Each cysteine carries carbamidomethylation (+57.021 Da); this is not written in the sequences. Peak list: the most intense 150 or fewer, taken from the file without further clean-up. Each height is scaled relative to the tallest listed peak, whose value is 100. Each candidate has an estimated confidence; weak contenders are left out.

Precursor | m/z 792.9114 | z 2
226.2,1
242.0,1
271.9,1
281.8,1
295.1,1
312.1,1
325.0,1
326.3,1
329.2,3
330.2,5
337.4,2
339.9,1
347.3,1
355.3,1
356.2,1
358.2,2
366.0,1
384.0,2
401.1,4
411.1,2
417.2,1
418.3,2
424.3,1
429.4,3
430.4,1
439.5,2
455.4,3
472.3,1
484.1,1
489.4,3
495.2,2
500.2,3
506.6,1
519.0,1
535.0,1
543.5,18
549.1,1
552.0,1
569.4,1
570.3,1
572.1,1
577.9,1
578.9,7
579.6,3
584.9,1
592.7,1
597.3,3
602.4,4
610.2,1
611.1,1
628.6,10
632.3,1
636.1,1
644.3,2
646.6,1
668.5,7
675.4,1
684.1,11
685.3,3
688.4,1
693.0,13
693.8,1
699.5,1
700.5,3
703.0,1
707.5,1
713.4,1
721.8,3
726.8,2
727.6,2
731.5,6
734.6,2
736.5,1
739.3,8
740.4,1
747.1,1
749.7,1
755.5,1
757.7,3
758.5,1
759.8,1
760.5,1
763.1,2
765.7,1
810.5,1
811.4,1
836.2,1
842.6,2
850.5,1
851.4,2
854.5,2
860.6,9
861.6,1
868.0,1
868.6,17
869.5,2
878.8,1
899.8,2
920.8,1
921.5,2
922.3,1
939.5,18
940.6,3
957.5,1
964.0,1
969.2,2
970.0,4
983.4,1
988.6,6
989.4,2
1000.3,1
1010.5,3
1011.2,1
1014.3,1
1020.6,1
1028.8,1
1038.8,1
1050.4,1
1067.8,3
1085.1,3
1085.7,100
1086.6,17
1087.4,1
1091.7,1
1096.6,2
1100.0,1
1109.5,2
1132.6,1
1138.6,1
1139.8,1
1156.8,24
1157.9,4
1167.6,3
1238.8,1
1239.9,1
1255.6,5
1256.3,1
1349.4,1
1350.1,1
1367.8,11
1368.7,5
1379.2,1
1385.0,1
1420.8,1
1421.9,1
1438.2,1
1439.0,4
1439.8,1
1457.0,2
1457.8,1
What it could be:
* AEEVAPKEELAAEAK [0.99]
Mass error: +2.5 ppm | Explained intensity: 59% | Cleavages seen: 13 of 14 | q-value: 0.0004 | From protein: Neurofilament medium polypeptide (NEFM, O77788) | Location: 597-611 | Protein's organism: Bos taurus | Neutral mass: 1583.808 Da | Residues the ladder does not order: A12-E13
Matched peaks: y4 = 418.3, y5 = 489.4, y6 = 602.4, y7 = 731.5, y8 = 860.6, y9 = 988.6, y10 = 1085.7, y10^2 = 543.5, y11 = 1156.8, y11^2 = 578.9, y12 = 1255.6, y12^2 = 628.6, y13^2 = 693.0, y14^2 = 757.7, b4 = 429.4, b5 = 500.2, b6 = 597.3, b11 = 1167.6, b13 = 1367.8, b14 = 1439.0, y3-H2O = 329.2, y8-H2O = 842.6, y10-H2O = 1067.8, y13-H2O^2 = 684.1, b4-H2O = 411.1, b4 13C = 430.4, y8 13C = 861.6, y10 13C = 1086.6, y11 13C = 1157.9, b13 13C = 1368.7, b14 13C = 1439.8

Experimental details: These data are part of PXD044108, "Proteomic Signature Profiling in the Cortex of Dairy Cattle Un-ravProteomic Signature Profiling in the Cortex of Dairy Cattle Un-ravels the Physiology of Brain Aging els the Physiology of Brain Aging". Sample: Bos taurus. The sample: material: brain cortex; health: healthy; treatment: aged (16-24 years). enzyme=trypsin. MS/MS on LTQ Orbitrap, fragmentation by CID. The fragment scans are low resolution (about ±0.5 m/z).